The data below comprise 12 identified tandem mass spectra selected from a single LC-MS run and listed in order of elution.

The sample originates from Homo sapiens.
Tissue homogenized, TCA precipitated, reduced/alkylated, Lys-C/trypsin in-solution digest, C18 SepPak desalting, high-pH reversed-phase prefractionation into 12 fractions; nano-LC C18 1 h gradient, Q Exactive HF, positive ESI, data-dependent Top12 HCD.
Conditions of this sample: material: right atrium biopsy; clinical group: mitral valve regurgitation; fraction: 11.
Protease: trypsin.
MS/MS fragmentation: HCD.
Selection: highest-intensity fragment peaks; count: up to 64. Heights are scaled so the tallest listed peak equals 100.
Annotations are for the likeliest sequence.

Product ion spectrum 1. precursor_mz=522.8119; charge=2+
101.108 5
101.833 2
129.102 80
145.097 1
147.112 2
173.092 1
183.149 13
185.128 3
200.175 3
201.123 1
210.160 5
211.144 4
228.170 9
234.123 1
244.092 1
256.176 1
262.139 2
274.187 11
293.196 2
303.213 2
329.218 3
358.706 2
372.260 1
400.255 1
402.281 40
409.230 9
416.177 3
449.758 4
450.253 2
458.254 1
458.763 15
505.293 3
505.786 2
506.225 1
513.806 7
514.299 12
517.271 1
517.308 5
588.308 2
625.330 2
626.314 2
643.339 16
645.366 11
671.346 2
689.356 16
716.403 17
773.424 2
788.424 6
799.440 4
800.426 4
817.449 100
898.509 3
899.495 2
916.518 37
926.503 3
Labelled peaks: {"147.11": "y1", "303.21": "y2", "402.28": "y3", "517.31": "y4", "645.37": "y5", "716.40": "y6", "358.71": "y6++", "817.45": "y7", "409.23": "y7++", "916.52": "y8", "458.76": "y8++", "228.17": "b2", "329.22": "b3", "400.26": "b4", "643.34": "b6", "898.51": "b8", "449.76": "b8++", "129.10": "y1-H2O", "799.44": "y7-H2O", "800.43": "y7-NH3", "899.50": "y8-NH3", "450.25": "y8-NH3++", "210.16": "b2-H2O", "211.14": "b2-NH3", "625.33": "b6-H2O", "626.31": "b6-NH3", "101.11": "a1", "200.18": "a2", "372.26": "a4", "513.81": "precursor-H2O++", "514.30": "precursor-NH3++", "145.10": "internal TA-CO", "173.09": "internal TA", "201.12": "internal VT", "244.09": "internal QD", "256.18": "internal VR", "416.18": "internal TAQD"}
Call: KVTAQDVRK
Estimated confidence: 99%
Elemental formula: C44H81N15O14
Intensity explained: 85%
Bonds covered: 8 of 8

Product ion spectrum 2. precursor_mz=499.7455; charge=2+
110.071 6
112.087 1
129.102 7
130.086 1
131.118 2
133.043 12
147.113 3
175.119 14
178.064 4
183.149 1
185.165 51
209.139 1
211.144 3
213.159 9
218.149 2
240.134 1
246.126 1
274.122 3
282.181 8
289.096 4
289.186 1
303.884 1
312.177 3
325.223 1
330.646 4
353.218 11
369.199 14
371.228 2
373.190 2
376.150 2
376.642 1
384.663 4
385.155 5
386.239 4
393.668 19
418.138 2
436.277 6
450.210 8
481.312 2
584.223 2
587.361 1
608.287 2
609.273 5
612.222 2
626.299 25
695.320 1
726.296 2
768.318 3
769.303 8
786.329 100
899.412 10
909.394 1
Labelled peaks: {"175.12": "y1", "312.18": "y2", "369.20": "y3", "626.30": "y5", "786.33": "y6", "393.67": "y6++", "899.41": "y7", "450.21": "y7++", "213.16": "b2", "373.19": "b3", "608.29": "y5-H2O", "609.27": "y5-NH3", "768.32": "y6-H2O", "769.30": "y6-NH3", "384.66": "y6-H2O++", "385.16": "y6-NH3++", "185.17": "a2", "246.13": "internal IC[Carbamidomethyl]-CO", "274.12": "internal IC[Carbamidomethyl]", "289.10": "internal C[Carbamidomethyl]Q", "418.14": "internal C[Carbamidomethyl]QE", "110.07": "immonium H", "112.09": "immonium R-NH3", "133.04": "immonium C(cam)"}
Call: VIC[Carbamidomethyl]QEGHR
Estimated confidence: 99%
Elemental formula: C40H67N15O13S
Intensity explained: 80%
Bonds covered: 6 of 7

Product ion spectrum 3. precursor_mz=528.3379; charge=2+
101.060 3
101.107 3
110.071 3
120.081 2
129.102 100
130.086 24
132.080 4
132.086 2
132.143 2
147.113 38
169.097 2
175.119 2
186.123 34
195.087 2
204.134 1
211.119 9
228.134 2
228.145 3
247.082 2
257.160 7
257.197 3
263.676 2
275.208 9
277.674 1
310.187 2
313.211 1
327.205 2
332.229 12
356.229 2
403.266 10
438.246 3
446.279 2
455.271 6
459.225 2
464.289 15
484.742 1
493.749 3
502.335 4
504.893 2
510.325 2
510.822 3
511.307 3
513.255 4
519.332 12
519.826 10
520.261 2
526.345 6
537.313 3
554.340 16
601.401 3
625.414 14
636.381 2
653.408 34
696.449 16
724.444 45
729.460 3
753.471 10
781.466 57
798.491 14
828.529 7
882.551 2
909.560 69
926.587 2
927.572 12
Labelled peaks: {"147.11": "y1", "275.21": "y2", "332.23": "y3", "403.27": "y4", "502.34": "y5", "601.40": "y6", "729.46": "y7", "828.53": "y8", "228.15": "b2", "455.27": "b4", "554.34": "b5", "277.67": "b5++", "653.41": "b6", "327.21": "b6++", "724.44": "b7", "781.47": "b8", "909.56": "b9", "129.10": "y1-H2O", "130.09": "y1-NH3", "257.20": "y2-H2O", "211.12": "b2-NH3", "310.19": "b3-NH3", "438.25": "b4-NH3", "537.31": "b5-NH3", "636.38": "b6-NH3", "446.28": "b9-H2O++", "526.35": "a5", "625.41": "a6", "696.45": "a7", "753.47": "a8", "519.33": "precursor-H2O++", "519.83": "precursor-NH3++", "186.12": "internal GK", "228.13": "internal VQ", "257.16": "internal AGK", "356.23": "internal VAGK", "101.11": "immonium K"}
Call: ARVQVVAGKK
Estimated confidence: 99%
Elemental formula: C46H86N16O12
Intensity explained: 86%
Bonds covered: 8 of 9

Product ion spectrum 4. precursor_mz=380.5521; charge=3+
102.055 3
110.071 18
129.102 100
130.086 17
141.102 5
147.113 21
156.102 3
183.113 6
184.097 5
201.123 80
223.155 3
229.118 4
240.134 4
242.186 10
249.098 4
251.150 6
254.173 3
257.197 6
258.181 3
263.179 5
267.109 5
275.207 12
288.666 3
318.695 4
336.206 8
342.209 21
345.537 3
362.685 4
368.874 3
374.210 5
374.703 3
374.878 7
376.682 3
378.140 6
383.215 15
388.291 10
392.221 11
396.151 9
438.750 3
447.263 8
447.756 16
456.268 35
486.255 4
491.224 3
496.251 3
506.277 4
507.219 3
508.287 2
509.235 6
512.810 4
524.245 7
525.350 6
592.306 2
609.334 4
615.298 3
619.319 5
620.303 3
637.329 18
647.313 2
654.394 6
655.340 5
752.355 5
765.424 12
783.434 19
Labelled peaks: {"147.11": "y1", "275.21": "y2", "388.29": "y3", "525.35": "y4", "263.18": "y4++", "654.39": "y5", "783.43": "y6", "392.22": "y6++", "456.27": "y7++", "512.81": "y8++", "342.21": "y8+++", "229.12": "b2", "486.26": "b4", "615.30": "b5", "752.36": "b6", "376.68": "b6++", "129.10": "y1-H2O", "130.09": "y1-NH3", "257.20": "y2-H2O", "258.18": "y2-NH3", "318.70": "y5-H2O++", "765.42": "y6-H2O", "383.22": "y6-H2O++", "447.26": "y7-H2O++", "447.76": "y7-NH3++", "201.12": "a2", "374.88": "precursor-NH3+++", "223.16": "internal HL-CO", "242.19": "internal LK", "249.10": "internal EH-H2O", "251.15": "internal HL", "267.11": "internal EH", "378.14": "internal EEH-H2O", "396.15": "internal EEH", "508.29": "internal EHLK", "509.24": "internal EEHL", "524.25": "internal KEEH", "102.06": "immonium E", "110.07": "immonium H"}
Call: DLKEEHLKK
Estimated confidence: 99%
Elemental formula: C50H86N14O16
Intensity explained: 82%
Bonds covered: 8 of 8

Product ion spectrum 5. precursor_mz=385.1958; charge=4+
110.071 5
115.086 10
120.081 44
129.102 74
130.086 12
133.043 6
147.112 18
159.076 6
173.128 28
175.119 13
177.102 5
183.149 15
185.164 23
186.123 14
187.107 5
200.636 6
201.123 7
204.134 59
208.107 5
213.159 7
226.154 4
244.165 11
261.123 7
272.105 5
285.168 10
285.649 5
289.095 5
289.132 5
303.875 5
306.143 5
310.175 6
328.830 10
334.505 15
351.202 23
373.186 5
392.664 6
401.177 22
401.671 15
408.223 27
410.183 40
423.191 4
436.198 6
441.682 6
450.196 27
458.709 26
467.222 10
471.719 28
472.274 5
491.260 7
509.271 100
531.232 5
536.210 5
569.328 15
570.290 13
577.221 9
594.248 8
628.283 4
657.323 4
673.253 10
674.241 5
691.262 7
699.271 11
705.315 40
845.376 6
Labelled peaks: {"147.11": "y1", "204.13": "y2", "351.20": "y3", "408.22": "y4", "509.27": "y5", "289.13": "b2", "577.22": "b5", "705.32": "b6", "410.18": "b7++", "458.71": "b8++", "306.14": "b8+++", "129.10": "y1-H2O", "130.09": "y1-NH3", "186.12": "y2-H2O", "187.11": "y2-NH3", "491.26": "y5-H2O", "472.27": "y9-H2O++", "272.11": "b2-NH3", "401.18": "b7-H2O++", "401.67": "b7-NH3++", "450.20": "b8-NH3++", "159.08": "internal TG", "289.10": "internal C[Carbamidomethyl]AG", "120.08": "immonium F", "133.04": "immonium C(cam)"}
Call: KC[Carbamidomethyl]AGC[Carbamidomethyl]KNPITGFGK
Estimated confidence: 99%
Elemental formula: C65H108N20O19S2
Intensity explained: 63%
Bonds covered: 10 of 13

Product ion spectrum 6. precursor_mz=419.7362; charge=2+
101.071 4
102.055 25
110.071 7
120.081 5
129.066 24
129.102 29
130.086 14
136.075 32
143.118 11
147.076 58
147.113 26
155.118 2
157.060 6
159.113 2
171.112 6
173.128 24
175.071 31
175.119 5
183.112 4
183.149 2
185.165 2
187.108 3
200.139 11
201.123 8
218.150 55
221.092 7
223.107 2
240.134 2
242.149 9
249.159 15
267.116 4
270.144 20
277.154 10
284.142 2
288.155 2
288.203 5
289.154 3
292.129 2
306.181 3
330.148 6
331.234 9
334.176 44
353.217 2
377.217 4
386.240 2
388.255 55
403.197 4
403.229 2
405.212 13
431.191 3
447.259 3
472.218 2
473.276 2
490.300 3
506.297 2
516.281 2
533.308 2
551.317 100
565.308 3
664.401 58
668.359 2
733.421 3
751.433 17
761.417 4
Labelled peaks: {"147.11": "y1", "218.15": "y2", "331.23": "y3", "388.26": "y4", "551.32": "y5", "664.40": "y6", "751.43": "y7", "175.07": "b2", "288.16": "b3", "129.10": "y1-H2O", "130.09": "y1-NH3", "200.14": "y2-H2O", "201.12": "y2-NH3", "733.42": "y7-H2O", "157.06": "b2-H2O", "270.14": "b3-H2O", "147.08": "a2", "143.12": "internal GI-CO", "171.11": "internal GI", "221.09": "internal YG", "242.15": "internal GIA", "249.16": "internal LY-CO", "277.15": "internal LY", "334.18": "internal LYG", "405.21": "internal YGIA", "447.26": "internal LYGI", "136.08": "immonium Y"}
Call: SSLYGIAK
Estimated confidence: 99%
Elemental formula: C38H63N9O12
Intensity explained: 78%
Bonds covered: 7 of 7

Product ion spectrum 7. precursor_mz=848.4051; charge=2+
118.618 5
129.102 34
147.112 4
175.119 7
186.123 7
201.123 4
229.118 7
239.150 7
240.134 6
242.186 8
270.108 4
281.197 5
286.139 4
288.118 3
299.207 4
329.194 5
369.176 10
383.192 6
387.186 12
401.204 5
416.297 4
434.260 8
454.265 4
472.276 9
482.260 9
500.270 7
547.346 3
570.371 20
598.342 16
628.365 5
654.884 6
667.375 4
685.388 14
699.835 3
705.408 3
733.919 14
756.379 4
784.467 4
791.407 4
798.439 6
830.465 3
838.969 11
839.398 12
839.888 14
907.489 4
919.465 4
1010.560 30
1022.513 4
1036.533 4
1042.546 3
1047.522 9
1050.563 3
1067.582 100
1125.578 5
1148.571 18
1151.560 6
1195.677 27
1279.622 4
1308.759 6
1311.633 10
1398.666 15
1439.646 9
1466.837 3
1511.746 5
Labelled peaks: {"147.11": "y1", "434.26": "y4", "547.35": "y5", "907.49": "y8", "1036.53": "y9", "1151.56": "y10", "1279.62": "y11", "1439.65": "y12", "129.10": "y1-H2O", "242.19": "y2-H2O", "239.15": "b2-H2O", "240.13": "b2-NH3", "839.40": "precursor-H2O++", "839.89": "precursor-NH3++"}
Call: QKC[Carbamidomethyl]QDETQMISSLK
Estimated confidence: 90%
Elemental formula: C68H118N20O26S2
Intensity explained: 20%
Bonds covered: 8 of 13
Probably mixed in: VEGTLKGPEVDLKGPR [z=2] - y1 175.12, b2 229.12, b3 286.14, y3 329.19, b4 387.19, b5 500.27, y5 570.37, b6 628.37, b7 685.39, y7 784.47, y9 1010.56, y10 1067.58, b11 1125.58, y11 1195.68, y12 1308.76, y14 1466.84

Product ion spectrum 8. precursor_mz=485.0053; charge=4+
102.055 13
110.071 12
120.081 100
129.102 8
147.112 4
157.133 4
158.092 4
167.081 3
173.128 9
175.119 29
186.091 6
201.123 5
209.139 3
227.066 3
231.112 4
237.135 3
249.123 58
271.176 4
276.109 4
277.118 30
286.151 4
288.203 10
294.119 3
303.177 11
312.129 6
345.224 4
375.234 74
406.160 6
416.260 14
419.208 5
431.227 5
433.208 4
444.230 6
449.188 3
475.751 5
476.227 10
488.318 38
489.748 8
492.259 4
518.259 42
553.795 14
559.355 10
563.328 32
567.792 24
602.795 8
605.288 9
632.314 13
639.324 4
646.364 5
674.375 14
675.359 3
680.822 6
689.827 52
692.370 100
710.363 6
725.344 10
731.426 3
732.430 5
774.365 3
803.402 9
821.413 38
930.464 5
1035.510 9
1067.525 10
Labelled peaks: {"175.12": "y1", "288.20": "y2", "375.23": "y3", "488.32": "y4", "559.36": "y5", "674.38": "y6", "312.13": "b3", "449.19": "b4", "605.29": "b5", "433.21": "b7++", "489.75": "b8++", "1035.51": "b9", "518.26": "b9++", "567.79": "b10++", "632.31": "b11++", "689.83": "b12++", "725.34": "b13++", "158.09": "y1-NH3", "271.18": "y2-NH3", "294.12": "b3-H2O", "680.82": "b12-H2O++", "173.13": "internal LS-CO", "201.12": "internal LS", "431.23": "internal HHR", "102.06": "immonium E", "110.07": "immonium H"}
Call: SSHHRPYLGVEDALSIR
Estimated confidence: 99%
Elemental formula: C84H133N27O26
Intensity explained: 44%
Bonds covered: 13 of 16
Probably mixed in: FEEFLQR [z=2] - b2 277.12, y2 303.18, b3 406.16, y3 416.26, y4 563.33, y5 692.37, y6 821.41

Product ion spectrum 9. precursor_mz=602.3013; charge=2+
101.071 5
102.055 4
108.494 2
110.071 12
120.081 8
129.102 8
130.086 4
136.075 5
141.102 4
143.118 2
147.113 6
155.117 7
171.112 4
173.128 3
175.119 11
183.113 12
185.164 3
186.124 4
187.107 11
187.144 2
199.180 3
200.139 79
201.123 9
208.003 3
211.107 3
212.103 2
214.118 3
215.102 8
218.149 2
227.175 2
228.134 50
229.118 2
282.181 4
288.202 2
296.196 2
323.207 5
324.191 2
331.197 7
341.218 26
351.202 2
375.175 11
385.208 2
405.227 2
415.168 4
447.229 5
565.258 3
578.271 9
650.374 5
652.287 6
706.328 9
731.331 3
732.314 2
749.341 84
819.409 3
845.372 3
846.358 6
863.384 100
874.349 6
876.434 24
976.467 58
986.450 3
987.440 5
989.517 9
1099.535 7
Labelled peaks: {"175.12": "y1", "405.23": "y3", "565.26": "y4", "652.29": "y5", "749.34": "y6", "375.18": "y6++", "863.38": "y7", "976.47": "y8", "228.13": "b2", "341.22": "b3", "731.33": "y6-H2O", "732.31": "y6-NH3", "845.37": "y7-H2O", "846.36": "y7-NH3", "211.11": "b2-NH3", "323.21": "b3-H2O", "324.19": "b3-NH3", "200.14": "a2", "199.18": "internal LI-CO", "212.10": "internal NP", "227.18": "internal LI"}
Call: NLINPSC[Carbamidomethyl]MVR
Estimated confidence: 99%
Elemental formula: C49H86N16O15S2
Intensity explained: 66%
Bonds covered: 7 of 9

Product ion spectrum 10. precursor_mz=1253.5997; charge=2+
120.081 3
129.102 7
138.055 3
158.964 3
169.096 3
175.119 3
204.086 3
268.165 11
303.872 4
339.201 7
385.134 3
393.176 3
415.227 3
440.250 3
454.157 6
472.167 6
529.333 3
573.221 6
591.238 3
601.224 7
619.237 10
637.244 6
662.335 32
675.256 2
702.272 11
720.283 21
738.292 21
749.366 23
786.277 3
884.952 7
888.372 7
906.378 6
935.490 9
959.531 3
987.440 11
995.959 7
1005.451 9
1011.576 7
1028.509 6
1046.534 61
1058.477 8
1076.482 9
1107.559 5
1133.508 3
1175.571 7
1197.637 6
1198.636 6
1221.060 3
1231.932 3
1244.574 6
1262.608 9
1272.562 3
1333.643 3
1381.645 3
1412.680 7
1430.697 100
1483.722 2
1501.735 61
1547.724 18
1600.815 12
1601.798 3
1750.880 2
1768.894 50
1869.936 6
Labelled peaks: {"662.34": "y6", "749.37": "y7", "1046.53": "y10", "1175.57": "y11", "1262.61": "y12", "1333.64": "y13", "1430.70": "y14", "1501.74": "y15", "1600.82": "y16", "1768.89": "y18", "884.95": "y18++", "1869.94": "y19", "637.24": "b6", "738.29": "b7", "906.38": "b9", "1005.45": "b10", "1076.48": "b11", "1244.57": "b13", "129.10": "y1-H2O", "1412.68": "y14-H2O", "1483.72": "y15-H2O", "1750.88": "y18-H2O", "385.13": "b4-H2O", "472.17": "b5-H2O", "619.24": "b6-H2O", "720.28": "b7-H2O", "888.37": "b9-H2O", "987.44": "b10-H2O", "1058.48": "b11-H2O", "169.10": "internal PA", "268.17": "internal PAV", "339.20": "internal PAVA", "393.18": "internal TGSF", "120.08": "immonium F"}
Call: EDTGSFTPAVAPASEPSLSPSTTEK
Estimated confidence: 90%
Elemental formula: C107H168N26O43
Intensity explained: 79%
Bonds covered: 11 of 24

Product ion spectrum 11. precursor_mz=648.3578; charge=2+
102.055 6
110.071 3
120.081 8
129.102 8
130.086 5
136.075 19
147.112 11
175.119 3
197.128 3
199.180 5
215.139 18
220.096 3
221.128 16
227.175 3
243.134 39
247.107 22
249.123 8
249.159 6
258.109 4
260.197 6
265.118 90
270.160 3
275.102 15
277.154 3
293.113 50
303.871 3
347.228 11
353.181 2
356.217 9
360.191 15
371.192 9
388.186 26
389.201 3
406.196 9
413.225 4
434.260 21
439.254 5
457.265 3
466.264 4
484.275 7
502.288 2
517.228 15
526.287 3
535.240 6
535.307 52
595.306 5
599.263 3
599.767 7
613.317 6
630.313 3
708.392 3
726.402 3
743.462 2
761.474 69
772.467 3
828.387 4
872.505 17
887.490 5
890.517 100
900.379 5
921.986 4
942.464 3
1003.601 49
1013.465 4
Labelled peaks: {"147.11": "y1", "260.20": "y2", "347.23": "y3", "434.26": "y4", "535.31": "y5", "761.47": "y7", "890.52": "y8", "1003.60": "y9", "293.11": "b2", "406.20": "b3", "535.24": "b4", "129.10": "y1-H2O", "130.09": "y1-NH3", "743.46": "y7-H2O", "872.51": "y8-H2O", "275.10": "b2-H2O", "388.19": "b3-H2O", "517.23": "b4-H2O", "630.31": "b5-H2O", "102.06": "a1", "265.12": "a2", "197.13": "internal IT-H2O", "199.18": "internal II-CO", "215.14": "internal IT", "227.18": "internal II", "243.13": "internal IE", "249.16": "internal YI-CO", "277.15": "internal YI", "356.22": "internal IEI", "389.20": "internal ITSS", "457.27": "internal EIIT", "136.08": "immonium Y"}
Call: EYIEIITSSIK
Estimated confidence: 99%
Elemental formula: C59H98N12O20
Intensity explained: 79%
Bonds covered: 8 of 10

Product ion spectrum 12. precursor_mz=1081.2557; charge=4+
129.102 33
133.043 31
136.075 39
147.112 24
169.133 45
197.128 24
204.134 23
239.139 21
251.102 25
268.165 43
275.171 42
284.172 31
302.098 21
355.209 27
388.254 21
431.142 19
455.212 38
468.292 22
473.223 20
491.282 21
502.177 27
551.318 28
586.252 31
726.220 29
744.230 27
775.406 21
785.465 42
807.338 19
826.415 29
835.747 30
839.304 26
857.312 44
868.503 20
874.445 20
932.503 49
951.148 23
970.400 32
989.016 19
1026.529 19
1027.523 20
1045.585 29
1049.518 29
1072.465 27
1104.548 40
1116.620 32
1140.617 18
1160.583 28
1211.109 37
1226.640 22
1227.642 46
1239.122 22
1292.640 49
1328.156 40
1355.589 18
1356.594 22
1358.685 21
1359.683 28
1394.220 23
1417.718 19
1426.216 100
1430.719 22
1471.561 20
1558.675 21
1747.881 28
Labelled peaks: {"147.11": "y1", "284.17": "y2", "355.21": "y3", "468.29": "y4", "785.47": "y7", "932.50": "y8", "1045.59": "y9", "1116.62": "y10", "1747.88": "y16", "874.45": "y16++", "989.02": "y18++", "1160.58": "y21++", "1211.11": "y22++", "1292.64": "y23++", "1328.16": "y24++", "1426.22": "y26++", "951.15": "y26+++", "744.23": "b6", "857.31": "b7", "970.40": "b8", "1471.56": "b13", "129.10": "y1-H2O", "868.50": "y8-CH4SO", "1394.22": "y26-CH4SO++", "726.22": "b6-H2O", "839.30": "b7-H2O", "251.10": "a2", "169.13": "internal PV-CO", "197.13": "internal PV", "268.17": "internal APV", "302.10": "internal DGE", "431.14": "internal DGEE", "133.04": "immonium C(cam)", "136.08": "immonium Y"}
Call: DYC[Carbamidomethyl]GTM[Oxidation]IIDGEEAPVAYTLDDTKPEGNYAAIM[Oxidation]GFILAHK
Estimated confidence: 90%
Elemental formula: C190H289N45O64S3
Intensity explained: 59%
Bonds covered: 18 of 38
Probably mixed in: IMNGEADAMSLDGGFVYIAGK [z=2] - y2 204.13, y3 275.17, y4 388.25, y5 551.32, y10 1026.53, y12 1226.64